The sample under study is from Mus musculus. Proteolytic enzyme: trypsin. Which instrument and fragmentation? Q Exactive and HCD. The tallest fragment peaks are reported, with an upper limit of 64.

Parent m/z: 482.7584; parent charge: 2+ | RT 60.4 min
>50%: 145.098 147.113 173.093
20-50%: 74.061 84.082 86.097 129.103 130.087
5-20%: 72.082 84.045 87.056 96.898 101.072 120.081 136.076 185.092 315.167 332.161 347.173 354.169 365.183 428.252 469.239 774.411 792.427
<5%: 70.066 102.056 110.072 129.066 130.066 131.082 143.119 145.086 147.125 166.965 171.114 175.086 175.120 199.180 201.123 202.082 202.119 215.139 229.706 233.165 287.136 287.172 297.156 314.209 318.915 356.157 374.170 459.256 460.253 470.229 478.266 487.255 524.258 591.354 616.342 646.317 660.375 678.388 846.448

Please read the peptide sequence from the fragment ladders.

The precursor sits at m/z 482.7584 with charge 2+, so the neutral mass is 963.502 Da.

y series read C-terminus first; origin at water plus a proton (19.018):
y1 147.113: +128.095 = K
y? 365.183: +218.070 = a gap that could be A + M(+15.99), or M + S
y? 478.266: +113.083 = L/I
y? 591.354: +113.088 = L/I
y? 678.388: +87.034 = S
y? 792.427: +114.039 = N
Taking the last y ion from MH+ leaves 172.08 = a gap that could be A + T

b-ion ladder, read starting at the N-terminus, from a single proton (1.007):
b2 173.093: +172.086 = a gap that could be A + T
b3 287.136: +114.043 = N
b4 374.170: +87.034 = S
b5 487.255: +113.085 = L/I
Interval from the last b ion to the full peptide (MH+ less H2O): 459.24 = a gap that this step does not resolve

These singly charged ions give only part of the sequence: <172.086>NSLL<218.070>K. I and L are not distinguished.

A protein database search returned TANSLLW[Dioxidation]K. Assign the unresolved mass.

172.086: TA, 172.085 by calculation
218.070: W[Dioxidation], 218.069 by calculation
Peptide mass: 963.503 Da (calculated).

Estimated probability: 0.90
Peak annotations: {"147.113": "y1", "365.183": "y2", "478.266": "y3", "591.354": "y4", "678.388": "y5", "792.427": "y6", "173.093": "b2", "287.136": "b3", "374.170": "b4", "487.255": "b5", "129.103": "y1-H2O", "130.087": "y1-NH3", "347.173": "y2-H2O", "660.375": "y5-H2O", "774.411": "y6-H2O", "846.448": "y7-NH3", "356.157": "b4-H2O", "469.239": "b5-H2O", "470.229": "b5-NH3", "74.061": "a1", "145.098": "a2", "459.256": "a5", "201.123": "int SL", "202.082": "int NS", "297.156": "int NSL-H2O", "314.209": "int SLL", "315.167": "int NSL", "332.161": "int LW[Dioxidation]", "428.252": "int NSLL", "84.082": "K-NH3 immonium", "86.097": "L/I immonium", "87.056": "N immonium"}